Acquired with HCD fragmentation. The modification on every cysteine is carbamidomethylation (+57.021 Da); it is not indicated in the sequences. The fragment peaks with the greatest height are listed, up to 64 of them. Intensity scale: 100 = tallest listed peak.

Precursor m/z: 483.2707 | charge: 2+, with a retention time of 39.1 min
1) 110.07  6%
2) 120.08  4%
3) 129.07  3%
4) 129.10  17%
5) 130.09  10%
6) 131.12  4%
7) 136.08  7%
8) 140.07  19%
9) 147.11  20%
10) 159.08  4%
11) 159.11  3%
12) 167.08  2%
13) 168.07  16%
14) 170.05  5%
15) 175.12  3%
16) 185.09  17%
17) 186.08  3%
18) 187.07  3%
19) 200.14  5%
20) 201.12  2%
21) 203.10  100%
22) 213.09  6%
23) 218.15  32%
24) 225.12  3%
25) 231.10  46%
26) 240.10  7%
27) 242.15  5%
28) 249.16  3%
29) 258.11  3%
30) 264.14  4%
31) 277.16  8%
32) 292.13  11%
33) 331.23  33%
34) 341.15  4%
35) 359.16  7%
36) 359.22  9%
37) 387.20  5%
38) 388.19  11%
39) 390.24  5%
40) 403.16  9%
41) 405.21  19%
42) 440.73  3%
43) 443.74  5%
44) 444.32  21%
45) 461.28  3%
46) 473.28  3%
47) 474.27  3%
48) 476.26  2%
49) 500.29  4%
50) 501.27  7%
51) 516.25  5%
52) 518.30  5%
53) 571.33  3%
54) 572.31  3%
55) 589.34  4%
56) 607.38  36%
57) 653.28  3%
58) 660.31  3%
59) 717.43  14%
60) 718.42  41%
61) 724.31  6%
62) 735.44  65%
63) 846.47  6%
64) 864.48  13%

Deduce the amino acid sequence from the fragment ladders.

For the precursor at m/z 483.2707 in charge state 2+, the neutral mass is 964.527 Da.

Stepping through the y ions from the C-terminus, beginning from water plus a proton (19.018):
y1 147.11: +128.09 = K
y2 218.15: +71.04 = A
y3 331.23: +113.08 = L/I
y4 444.32: +113.09 = L/I
y5 607.38: +163.06 = Y
y6 735.44: +128.06 = Q
y7 864.48: +129.04 = E
Remaining mass between the last y ion and MH+: 101.05 = T

For the b series, read from the N-terminus and start from a proton (1.007):
b2 231.10: +230.09 = possibly E + T, or M + V (order not shown)
b3 359.16: +128.06 = Q

The peptide TEQYLLAK is the match, with a theoretical mass of 964.523 Da. Telling L from I takes more than these masses.

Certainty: 99%
Matched peaks:
| m/z | ion |
|---|---|
| 129.10 | y1-18 |
| 130.09 | y1-17 |
| 136.08 | Imm-Y |
| 147.11 | y1 |
| 200.14 | y2-18 |
| 201.12 | y2-17 |
| 203.10 | a2 |
| 213.09 | b2-18 |
| 218.15 | y2 |
| 231.10 | b2 |
| 240.10 | internal-EQ-18 |
| 249.16 | internal-YL-28 |
| 258.11 | internal-EQ |
| 264.14 | internal-QY-28 |
| 277.16 | internal-YL |
| 292.13 | internal-QY |
| 331.23 | y3 |
| 341.15 | b3-18 |
| 359.16 | b3 |
| 390.24 | internal-YLL |
| 405.21 | internal-QYL |
| 444.32 | y4 |
| 461.28 | internal-YLLA |
| 474.27 | prec-18^2+ |
| 518.30 | internal-QYLL |
| 607.38 | y5 |
| 718.42 | y6-17 |
| 735.44 | y6 |
| 846.47 | y7-18 |
| 864.48 | y7 |